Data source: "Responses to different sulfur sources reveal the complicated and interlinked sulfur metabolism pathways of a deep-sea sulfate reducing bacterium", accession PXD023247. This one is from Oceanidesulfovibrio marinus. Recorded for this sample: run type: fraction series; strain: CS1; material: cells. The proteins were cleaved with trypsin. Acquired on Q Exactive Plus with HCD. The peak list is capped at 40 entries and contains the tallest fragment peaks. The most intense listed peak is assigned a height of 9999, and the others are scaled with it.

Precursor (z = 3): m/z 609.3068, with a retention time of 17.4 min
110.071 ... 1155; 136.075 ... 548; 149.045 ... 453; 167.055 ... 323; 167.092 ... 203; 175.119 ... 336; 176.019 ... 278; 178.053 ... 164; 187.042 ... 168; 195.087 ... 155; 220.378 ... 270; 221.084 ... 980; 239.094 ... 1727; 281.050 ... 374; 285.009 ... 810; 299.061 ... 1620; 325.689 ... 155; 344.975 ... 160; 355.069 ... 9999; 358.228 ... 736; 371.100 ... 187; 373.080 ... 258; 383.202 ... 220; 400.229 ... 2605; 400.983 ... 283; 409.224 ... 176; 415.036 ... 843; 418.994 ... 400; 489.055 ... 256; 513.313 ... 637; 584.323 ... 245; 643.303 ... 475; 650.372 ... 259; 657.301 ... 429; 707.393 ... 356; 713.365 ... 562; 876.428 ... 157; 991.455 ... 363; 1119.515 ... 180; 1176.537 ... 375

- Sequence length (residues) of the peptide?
  Residue count: 14.

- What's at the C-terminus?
  It is arginine (R).

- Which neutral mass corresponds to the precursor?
  M = (m/z − 1.00728) × 3 = 1824.899 Da.

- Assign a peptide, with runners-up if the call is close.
  (+229.16)-QPEEYDQGHIPGAR
Est. probability: 99%
Competing matches: none in contention

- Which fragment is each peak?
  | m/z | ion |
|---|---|
| 400.229 | y4 |
| 110.071 | immonium H |
| 358.228 | b1 |
| 513.313 | y5 |
| 713.365 | b4 |
| 136.075 | immonium Y |
| 657.301 | b9(2+) |
| 1176.537 | b8 |
| 991.455 | b6 |
| 707.393 | y7 |
| 175.119 | y1 |
| 650.372 | y6 |
| 584.323 | b3 |
| 383.202 | y4-17 |
| 1119.515 | b7 |
| 876.428 | b5 |
| 325.689 | y6(2+) |

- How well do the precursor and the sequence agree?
  Since the calculated m/z is 609.3059, the error works out to +1.5 ppm.